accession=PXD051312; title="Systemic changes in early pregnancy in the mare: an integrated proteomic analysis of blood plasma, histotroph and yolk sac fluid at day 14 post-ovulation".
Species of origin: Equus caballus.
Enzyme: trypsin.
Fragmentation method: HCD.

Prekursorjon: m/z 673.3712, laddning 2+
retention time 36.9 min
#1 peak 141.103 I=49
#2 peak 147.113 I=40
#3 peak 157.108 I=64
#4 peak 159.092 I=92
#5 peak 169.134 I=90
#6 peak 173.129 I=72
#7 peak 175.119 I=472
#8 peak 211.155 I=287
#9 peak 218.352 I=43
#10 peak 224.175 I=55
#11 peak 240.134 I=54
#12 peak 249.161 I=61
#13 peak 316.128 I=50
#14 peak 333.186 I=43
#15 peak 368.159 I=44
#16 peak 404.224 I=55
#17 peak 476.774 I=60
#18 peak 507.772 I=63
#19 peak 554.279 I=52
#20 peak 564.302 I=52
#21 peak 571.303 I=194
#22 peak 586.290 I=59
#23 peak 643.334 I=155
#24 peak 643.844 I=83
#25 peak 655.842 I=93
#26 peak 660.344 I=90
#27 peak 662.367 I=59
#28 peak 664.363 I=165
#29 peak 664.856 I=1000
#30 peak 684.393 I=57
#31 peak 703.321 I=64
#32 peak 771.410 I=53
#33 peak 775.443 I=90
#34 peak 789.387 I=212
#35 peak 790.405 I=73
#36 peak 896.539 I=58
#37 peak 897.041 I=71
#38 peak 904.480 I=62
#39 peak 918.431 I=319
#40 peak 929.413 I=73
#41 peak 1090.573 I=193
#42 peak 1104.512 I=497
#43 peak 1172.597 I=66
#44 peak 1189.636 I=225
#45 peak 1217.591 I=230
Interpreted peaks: 175.12 y1, 662.37 y6, 775.44 y7, 904.48 y8, 1090.57 y9, 1189.64 y10, 571.30 b4, 684.39 b5, 771.41 b6, 157.11 y1-H2O, 1172.60 y10-NH3, 554.28 b4-NH3, 476.77 b8-H2O²⁺, 664.36 parent-H2O²⁺, 664.86 parent-NH3²⁺, 316.13 int(WE), 159.09 immonium W
Best match: RVWELSKANSR - almost certain
Modifications: none
Calculated monoisotopic mass: 1344.7262 Da
Explained intensity: 49%
Backbone bonds with an ion: 7 of 10
Source protein: Antithrombin-III (SERPINC1, A0A9L0S3J2)
Position in protein: 141-151
Protein's organism: Equus caballus